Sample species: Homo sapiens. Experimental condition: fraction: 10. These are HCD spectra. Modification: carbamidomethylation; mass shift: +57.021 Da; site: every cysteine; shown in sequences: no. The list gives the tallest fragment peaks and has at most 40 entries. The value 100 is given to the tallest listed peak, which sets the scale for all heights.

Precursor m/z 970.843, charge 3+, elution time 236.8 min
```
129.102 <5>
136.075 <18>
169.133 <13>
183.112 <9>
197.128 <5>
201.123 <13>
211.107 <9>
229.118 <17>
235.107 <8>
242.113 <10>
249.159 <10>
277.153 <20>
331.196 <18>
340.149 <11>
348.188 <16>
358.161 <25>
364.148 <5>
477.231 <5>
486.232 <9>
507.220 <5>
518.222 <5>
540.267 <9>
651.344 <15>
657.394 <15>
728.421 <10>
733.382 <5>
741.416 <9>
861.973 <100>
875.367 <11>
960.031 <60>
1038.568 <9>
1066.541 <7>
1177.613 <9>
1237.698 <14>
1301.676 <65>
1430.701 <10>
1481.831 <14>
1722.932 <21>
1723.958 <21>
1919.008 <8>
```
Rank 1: EVEVTYDGVPVPGSPFPLEAVAPTKPSK (very likely)
Molecular formula: C134H208N30O42; Monoisotopic mass: 2909.5062 Da; Bonds covered: 9 of 27; From protein: Filamin-A (FLNA, P21333); Position in protein: 1042-1069; Neutral mass: 2909.507 Da; Stretches of unproven order: E1-V2, V4-V9, P10-V11, P12-S14, P15-F16, P17-V21, P23-K25, P26-K28
Annotated peaks: 129.102 y1-18; 136.075 Y immonium; 169.133 internal VP-28; 197.128 internal VP; 201.123 a2; 211.107 b2-18; 229.118 b2; 242.113 internal PGS; 331.196 y3; 340.149 b3-18; 358.161 b3; 486.232 internal PGSPF; 540.267 b5-18; 657.394 y6; 728.421 y7; 741.416 y14^2+; 861.973 y17^2+; 875.367 b8-18; 960.031 y19^2+; 1237.698 y12; 1481.831 y14; 1722.932 y17